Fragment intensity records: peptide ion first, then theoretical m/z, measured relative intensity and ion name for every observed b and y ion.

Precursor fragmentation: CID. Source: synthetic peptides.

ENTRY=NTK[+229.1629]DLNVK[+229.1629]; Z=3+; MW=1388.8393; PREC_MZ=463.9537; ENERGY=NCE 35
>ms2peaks
188.642:22 y1++
216.098:43 b2
238.176:11 y2++
287.182:33 b3++
295.197:65 y3++
344.695:163 b4++
351.739:76 y4++
376.276:923 y1
401.237:434 b5++
409.253:43 y5++
458.258:141 b6++
475.344:543 y2
507.793:271 b7++
573.356:119 b3
587.882:206 y6++
589.387:999 y3
638.405:33 y7++
688.383:109 b4
702.471:43 y4
801.467:76 b5
817.498:54 y5
END

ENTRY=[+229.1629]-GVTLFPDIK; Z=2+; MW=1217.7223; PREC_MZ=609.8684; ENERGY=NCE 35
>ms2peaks
260.197:370 y2
287.192:10 b1
375.224:10 y3
386.260:30 b2
472.277:460 y4
487.308:100 b3
600.392:310 b4
619.345:20 y5
732.429:20 y6
747.460:739 b5
833.477:20 y7
959.540:999 b7
1072.624:160 b8
END

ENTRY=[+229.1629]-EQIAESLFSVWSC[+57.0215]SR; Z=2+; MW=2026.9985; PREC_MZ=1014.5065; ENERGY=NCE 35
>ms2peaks
359.213:423 b1
422.182:77 y3
487.271:730 b2
509.214:192 y4
571.277:768 y9++
600.355:615 b3
614.793:38 y10++
671.393:577 b4
695.293:615 y5
714.832:38 y12++
771.375:192 y13++
794.361:192 y6
800.435:999 b5
881.393:692 y7
887.467:538 b6
1028.462:538 y8
1141.546:346 y9
1147.620:538 b8
1228.578:999 y10
1234.652:115 b9
1333.720:154 b10
1357.620:538 y11
1428.658:884 y12
1519.799:154 b11
1541.742:346 y13
1606.831:77 b12
1669.800:384 y14
1853.894:77 b14
END

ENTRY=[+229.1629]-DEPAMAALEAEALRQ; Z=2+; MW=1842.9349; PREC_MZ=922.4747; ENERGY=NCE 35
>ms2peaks
303.178:10 y2
345.197:330 b1
416.262:30 y3
474.240:450 b2
487.299:230 y4
571.292:40 b3
601.814:20 y11++
616.341:50 y5
642.330:200 b4
685.858:20 y13++
687.378:410 y6
750.380:30 y14++
773.370:240 b5
816.421:170 y7
844.407:370 b6
849.440:450 b14++
915.444:30 b7
929.505:60 y8
1000.542:190 y9
1028.528:240 b8
1071.579:240 y10
1157.571:300 b9
1202.620:130 y11
1228.608:70 b10
1273.657:70 y12
1357.651:150 b11
1370.710:999 y13
1428.688:80 b12
1499.752:270 y14
1541.772:20 b13
END

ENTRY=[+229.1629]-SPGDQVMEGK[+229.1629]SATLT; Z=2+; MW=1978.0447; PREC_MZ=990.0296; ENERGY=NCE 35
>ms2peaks
317.202:122 b1
414.255:49 b2
471.276:49 b3
492.266:24 y5
586.303:707 b4
697.382:49 y11++
714.362:122 b5
744.400:244 b10++
754.895:49 y12++
783.406:49 y13++
787.916:268 b11++
813.430:219 b6
823.435:268 b12++
831.932:219 y14++
849.524:73 y6
873.958:439 b13++
906.546:366 y7
930.500:999 b14++
944.471:195 b7
1035.588:97 y8
1073.513:195 b8
1130.535:24 b9
1166.629:244 y9
1265.697:73 y10
1393.756:366 y11
1565.804:24 y13
1662.857:171 y14
END

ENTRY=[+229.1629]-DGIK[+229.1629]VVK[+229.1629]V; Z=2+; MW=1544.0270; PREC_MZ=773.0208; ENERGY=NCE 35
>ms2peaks
345.197:40 b1
402.219:10 b2
475.344:70 y2
486.318:10 b5++
515.303:50 b3
515.873:10 y5++
535.852:20 b6++
574.413:50 y3
600.926:999 y7++
673.481:50 y4
714.481:190 b7++
872.561:40 b4
971.629:50 b5
1030.739:40 y5
1070.697:60 b6
1200.844:50 y7
END

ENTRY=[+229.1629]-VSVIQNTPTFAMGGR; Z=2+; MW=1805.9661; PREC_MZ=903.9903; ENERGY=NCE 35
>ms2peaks
289.162:40 y3
329.239:390 b1
370.181:10 y7++
416.271:619 b2
418.708:20 y8++
420.202:70 y4
469.232:60 y9++
491.239:140 y5
515.339:829 b3
628.423:739 b4
638.308:110 y6
646.824:30 y12++
739.356:60 y7
739.875:30 y14++
756.482:589 b5
836.408:999 y8
870.525:529 b6
937.456:380 y9
971.572:669 b7
1051.499:769 y10
1068.625:10 b8
1169.673:100 b9
1179.557:879 y11
1292.642:929 y12
1316.741:90 b10
1387.778:120 b11
1391.710:250 y13
1478.742:979 y14
1518.819:90 b12
1575.840:20 b13
1632.862:110 b14
END

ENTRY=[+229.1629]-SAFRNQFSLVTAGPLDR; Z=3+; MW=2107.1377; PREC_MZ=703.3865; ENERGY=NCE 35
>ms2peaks
250.645:10 y4++
290.146:20 y2
317.202:50 b1
346.208:90 b4++
365.198:20 y7++
388.239:60 b2
403.230:100 y3
467.259:90 b6++
500.283:110 y4
514.790:10 y10++
535.308:110 b3
540.793:130 b7++
557.304:350 y5
584.309:390 b8++
628.341:270 y6
640.851:460 b9++
690.385:420 b10++
691.409:240 b4
729.389:619 y7
740.909:350 b11++
776.428:220 b12++
787.426:30 y14++
805.452:519 b5
828.457:380 y8
853.465:50 b14++
860.960:70 y15++
896.479:170 y16++
910.007:150 b15++
933.510:30 b6
941.541:170 y9
967.520:999 b16++
1028.573:220 y10
1080.579:20 b7
1167.611:30 b8
1175.642:80 y11
1280.695:50 b9
1303.700:30 y12
1379.763:100 b10
1417.743:60 y13
1480.811:30 b11
1551.848:40 b12
1608.870:30 b13
1705.922:10 b14
END

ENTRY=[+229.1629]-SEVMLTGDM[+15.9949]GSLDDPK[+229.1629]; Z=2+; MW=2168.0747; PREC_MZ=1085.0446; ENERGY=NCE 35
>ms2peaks
376.276:50 y1
446.245:50 b2
473.328:999 y2
545.313:80 b3
588.355:90 y3
676.354:110 b4
703.382:10 y4
789.438:120 b5
816.466:10 y5
890.485:100 b6
903.498:10 y6
947.507:20 b7
960.520:30 y7
1062.534:240 b8
1107.555:70 y8
1209.569:30 b9
1222.582:10 y9
1279.604:50 y10
1353.623:10 b11
1380.651:50 y11
1466.707:10 b12
1493.735:20 y12
1581.734:120 b13
1624.776:20 y13
1696.761:490 b14
END